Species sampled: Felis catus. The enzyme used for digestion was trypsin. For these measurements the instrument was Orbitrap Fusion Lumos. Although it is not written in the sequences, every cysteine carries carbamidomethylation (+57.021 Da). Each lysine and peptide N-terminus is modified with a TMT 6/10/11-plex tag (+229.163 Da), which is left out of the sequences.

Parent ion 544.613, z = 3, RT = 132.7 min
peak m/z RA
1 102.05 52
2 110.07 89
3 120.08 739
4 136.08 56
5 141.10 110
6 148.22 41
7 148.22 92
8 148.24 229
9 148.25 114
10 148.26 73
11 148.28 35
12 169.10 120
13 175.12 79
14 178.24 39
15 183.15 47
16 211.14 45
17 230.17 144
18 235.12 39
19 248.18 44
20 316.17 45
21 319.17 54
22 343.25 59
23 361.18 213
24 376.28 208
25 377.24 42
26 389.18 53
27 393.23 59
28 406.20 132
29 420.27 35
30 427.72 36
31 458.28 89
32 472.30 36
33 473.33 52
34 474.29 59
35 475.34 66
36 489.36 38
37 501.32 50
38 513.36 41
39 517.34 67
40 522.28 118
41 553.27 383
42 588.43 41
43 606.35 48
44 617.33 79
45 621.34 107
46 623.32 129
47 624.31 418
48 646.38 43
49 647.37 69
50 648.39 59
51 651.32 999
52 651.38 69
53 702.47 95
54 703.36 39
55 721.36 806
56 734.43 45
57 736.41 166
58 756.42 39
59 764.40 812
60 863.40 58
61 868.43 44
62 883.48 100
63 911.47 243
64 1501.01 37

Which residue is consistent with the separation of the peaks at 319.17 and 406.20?
Gap 87.03: serine (S), residue mass 87.03.

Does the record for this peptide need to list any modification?
No, none.

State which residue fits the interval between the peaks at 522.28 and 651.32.
The observed gap, 129.04, agrees with the residue mass of glutamate (E), 129.04.

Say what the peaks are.
b3 = 651.32, b4 = 764.40, y7 = 721.36, Imm-F = 120.08, y6 = 624.31, y5 = 553.27, b5 = 911.47, y7^2+ = 361.18, a4 = 736.41, cleaved tag = 230.17, y4 = 406.20, a3 = 623.32, internal-PA = 169.10, b2 = 522.28, internal-PA-CO = 141.10, a5 = 883.48, y1 = 175.12, b1 = 393.23, Imm-Y = 136.08, y3 = 319.17, y4-NH3 = 389.18, Imm-E = 102.05, internal-FPA = 316.17, y8 = 868.43, y7-H2O = 703.36

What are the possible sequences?
YEELFPAFSGSR
ID confidence: secure
Other possibilities: nothing close